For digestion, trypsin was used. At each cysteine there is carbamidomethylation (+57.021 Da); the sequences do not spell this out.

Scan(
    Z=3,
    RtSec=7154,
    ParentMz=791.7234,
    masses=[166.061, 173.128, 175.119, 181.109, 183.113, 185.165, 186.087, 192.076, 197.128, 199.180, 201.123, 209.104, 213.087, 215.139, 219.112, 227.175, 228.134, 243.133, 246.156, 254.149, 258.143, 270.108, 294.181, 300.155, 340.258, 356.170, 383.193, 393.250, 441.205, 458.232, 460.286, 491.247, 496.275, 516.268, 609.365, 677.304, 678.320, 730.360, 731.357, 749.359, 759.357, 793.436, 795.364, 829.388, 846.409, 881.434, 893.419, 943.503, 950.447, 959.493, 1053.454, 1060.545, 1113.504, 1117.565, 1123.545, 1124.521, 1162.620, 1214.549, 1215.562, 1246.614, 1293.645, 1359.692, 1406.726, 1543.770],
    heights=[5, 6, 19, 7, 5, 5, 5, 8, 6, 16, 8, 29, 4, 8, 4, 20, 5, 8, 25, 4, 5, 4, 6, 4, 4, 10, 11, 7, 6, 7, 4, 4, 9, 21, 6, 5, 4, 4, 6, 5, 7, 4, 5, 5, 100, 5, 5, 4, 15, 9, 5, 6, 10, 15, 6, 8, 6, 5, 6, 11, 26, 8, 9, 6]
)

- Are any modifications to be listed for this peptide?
  The answer is no.

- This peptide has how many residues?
  Number of residues: 21.

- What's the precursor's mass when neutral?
  The expression (m/z − 1.00728) × 3 evaluates to 2372.148 Da.

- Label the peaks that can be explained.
  y1 175.119, y4 460.286, y7 881.434, y9 1123.545, y11 1293.645, y12 1406.726, y13 1543.770, b2 209.104, b3 356.170, b7 759.357, a2 181.109, a7 731.357

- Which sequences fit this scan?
  AHFFAGQAHLGLNQYEEALTR [0.90]

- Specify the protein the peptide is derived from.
  E3 ubiquitin-protein ligase CHIP (A0A3Q0KS20), residues 85 to 105.

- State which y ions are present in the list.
  y1, y4, y7, y9, y11, y12 and y13.